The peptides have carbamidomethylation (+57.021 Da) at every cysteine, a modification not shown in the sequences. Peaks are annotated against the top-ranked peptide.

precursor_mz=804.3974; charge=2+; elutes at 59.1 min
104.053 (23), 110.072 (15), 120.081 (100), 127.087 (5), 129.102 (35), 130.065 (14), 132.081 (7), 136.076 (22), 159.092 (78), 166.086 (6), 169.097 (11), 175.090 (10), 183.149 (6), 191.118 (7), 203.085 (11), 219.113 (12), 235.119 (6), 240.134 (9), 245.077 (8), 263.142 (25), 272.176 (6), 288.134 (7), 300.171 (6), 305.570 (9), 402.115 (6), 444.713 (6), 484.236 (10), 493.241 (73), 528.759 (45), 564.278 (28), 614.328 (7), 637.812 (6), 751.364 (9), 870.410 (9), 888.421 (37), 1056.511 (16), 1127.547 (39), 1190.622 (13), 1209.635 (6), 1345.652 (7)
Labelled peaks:
104.053 imm. M
110.072 imm. H
120.081 imm. F
169.097 int. PA
175.090 int. AM-CO
191.118 int. AF-CO
203.085 int. AM
219.113 int. AF
235.119 b2
240.134 int. PAA
263.142 y2
444.713 b9++
484.236 b10-H2O++
493.241 b10++
528.759 b11++
564.278 b12++
637.812 b13++
870.410 b9-H2O
888.421 b9
1056.511 b11
1127.547 b12
1345.652 b14
Matches:
1. HPPLAAADDPAAFAML - good
Mods: none; Error: -0.7 ppm; Bonds covered: 7 of 15; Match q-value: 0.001; Organism: Mus musculus; Measured neutral mass: 1606.780 Da; Cleavage: one end was not made by the enzyme

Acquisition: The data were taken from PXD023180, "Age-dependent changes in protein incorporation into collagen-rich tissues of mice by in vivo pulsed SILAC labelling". The sample was prepared from Mus musculus. Sample conditions: treatment: pulsed SILAC heavy lysine diet. Digested with trypsin. Peptides were fragmented with HCD.